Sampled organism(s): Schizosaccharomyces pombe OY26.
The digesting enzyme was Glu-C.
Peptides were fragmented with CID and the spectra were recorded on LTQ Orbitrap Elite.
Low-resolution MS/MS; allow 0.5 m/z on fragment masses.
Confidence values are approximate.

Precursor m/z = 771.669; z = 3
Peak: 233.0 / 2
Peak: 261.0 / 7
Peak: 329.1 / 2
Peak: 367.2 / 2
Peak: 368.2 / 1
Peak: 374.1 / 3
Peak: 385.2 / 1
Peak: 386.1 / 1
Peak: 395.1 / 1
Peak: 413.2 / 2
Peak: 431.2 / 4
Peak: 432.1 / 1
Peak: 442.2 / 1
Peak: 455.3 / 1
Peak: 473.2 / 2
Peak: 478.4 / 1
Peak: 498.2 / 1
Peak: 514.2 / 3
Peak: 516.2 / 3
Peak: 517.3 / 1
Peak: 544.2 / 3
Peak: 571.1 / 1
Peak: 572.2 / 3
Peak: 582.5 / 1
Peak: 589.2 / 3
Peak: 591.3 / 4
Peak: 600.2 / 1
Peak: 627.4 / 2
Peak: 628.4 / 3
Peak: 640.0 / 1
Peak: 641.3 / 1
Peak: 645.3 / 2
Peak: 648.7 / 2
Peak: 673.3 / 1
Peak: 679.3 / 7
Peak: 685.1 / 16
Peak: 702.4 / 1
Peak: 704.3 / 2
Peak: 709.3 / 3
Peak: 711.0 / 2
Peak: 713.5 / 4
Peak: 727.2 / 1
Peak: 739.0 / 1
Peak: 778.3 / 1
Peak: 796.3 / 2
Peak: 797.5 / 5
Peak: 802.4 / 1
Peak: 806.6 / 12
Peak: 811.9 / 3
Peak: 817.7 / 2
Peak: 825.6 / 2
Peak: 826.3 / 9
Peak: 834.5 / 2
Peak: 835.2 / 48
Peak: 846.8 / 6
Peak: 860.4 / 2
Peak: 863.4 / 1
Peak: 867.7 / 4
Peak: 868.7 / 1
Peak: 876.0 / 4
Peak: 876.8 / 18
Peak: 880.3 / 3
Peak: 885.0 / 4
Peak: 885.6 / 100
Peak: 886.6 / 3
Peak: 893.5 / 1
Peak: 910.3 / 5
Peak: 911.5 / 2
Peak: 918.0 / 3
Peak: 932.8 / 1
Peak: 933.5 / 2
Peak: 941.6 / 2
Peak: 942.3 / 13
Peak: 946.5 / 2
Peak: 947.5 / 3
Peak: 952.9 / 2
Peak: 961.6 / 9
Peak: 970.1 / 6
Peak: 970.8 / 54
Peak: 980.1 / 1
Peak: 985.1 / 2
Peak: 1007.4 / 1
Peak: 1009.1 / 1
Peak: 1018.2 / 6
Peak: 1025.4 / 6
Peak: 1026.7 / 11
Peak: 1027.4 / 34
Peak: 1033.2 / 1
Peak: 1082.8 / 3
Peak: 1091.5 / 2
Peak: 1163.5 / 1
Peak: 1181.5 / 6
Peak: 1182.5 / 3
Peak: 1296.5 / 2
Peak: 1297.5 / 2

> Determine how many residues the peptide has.
Residues: 22.

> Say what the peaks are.
885.6	y17++
970.8	y19++
835.2	y16++
1027.4	y20++
876.8	y17-NH3++ or y17-H2O++
685.1	y20+++
942.3	y18++
806.6	y15++
961.6	y19-H2O++
826.3	y16-NH3++ or y16-H2O++
261.0	b2
1181.5	y11
1025.4	y9
910.3	y8
591.3	y11++
431.2	b4
713.5	y13++
516.2	a5
544.2	b5
1182.5	y11 isotope
709.3	y6
374.1	b3
572.2	y5
1091.5	y21++
473.2	y4
911.5	y8 isotope
648.7	y12++
1296.5	y12
432.1	b4 isotope

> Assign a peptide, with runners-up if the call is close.
MEIGITGGEEDGVDNSHVSHTE
Estimated probability: 99%

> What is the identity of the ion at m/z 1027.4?
At m/z 1027.4: y20++, corresponding to the last 20 residues (IGITGGEEDGVDNSHVSHTE), charge 2+.

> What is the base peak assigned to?
m/z 885.6 is y17++: the last 17 residues (TGGEEDGVDNSHVSHTE), charge 2+.